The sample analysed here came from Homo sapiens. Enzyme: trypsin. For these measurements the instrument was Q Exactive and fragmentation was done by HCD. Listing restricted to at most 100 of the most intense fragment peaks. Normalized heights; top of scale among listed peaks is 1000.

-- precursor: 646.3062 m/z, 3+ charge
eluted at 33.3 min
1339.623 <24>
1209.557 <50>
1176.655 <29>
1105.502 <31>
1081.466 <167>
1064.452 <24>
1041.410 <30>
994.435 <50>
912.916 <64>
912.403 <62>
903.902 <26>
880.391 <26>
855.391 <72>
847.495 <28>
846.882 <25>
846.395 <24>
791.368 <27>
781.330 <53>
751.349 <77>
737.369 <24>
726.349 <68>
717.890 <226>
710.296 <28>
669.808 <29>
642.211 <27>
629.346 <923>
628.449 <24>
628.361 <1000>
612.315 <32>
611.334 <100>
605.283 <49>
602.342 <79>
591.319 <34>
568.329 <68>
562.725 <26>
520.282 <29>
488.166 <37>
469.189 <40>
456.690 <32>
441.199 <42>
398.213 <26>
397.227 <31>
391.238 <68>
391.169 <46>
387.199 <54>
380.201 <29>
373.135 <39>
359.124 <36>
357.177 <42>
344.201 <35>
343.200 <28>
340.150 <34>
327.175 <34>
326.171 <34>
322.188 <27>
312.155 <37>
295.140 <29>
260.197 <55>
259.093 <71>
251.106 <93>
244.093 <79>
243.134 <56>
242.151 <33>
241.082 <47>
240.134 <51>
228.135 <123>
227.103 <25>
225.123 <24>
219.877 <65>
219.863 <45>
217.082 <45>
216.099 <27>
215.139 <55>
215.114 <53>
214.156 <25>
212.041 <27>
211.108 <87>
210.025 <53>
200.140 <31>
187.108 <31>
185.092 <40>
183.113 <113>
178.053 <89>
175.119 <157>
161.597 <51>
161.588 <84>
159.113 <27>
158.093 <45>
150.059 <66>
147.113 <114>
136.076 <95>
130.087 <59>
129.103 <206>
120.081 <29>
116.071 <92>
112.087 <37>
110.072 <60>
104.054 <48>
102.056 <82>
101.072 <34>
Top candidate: LNEELEKSNEC[Carbamidomethyl]AEMLK
Est. probability: 0.99
Modified residues: carbamidomethylation on C11; Precursor mass error: +2.6 ppm; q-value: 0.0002; Residues the ladder does not order: L1-N2
Annotation: 102.056 is immonium E, 104.054 is immonium M, 129.103 is y1-H2O, 130.087 is y1-NH3, 147.113 is y1, 200.140 is a2, 211.108 is b2-NH3, 228.135 is b2, 260.197 is y2, 340.150 is b3-NH3, 357.177 is b3, 373.135 is NEE internal, 391.238 is y3, 469.189 is b4-NH3, 520.282 is y4, 591.319 is y5, 605.283 is y10++, 669.808 is y11++, 726.349 is y12++, 751.349 is y6, 846.882 is y14-NH3++, 855.391 is y14++, 880.391 is y7, 903.902 is y15-NH3++, 994.435 is y8, 1081.466 is y9, 1209.557 is y10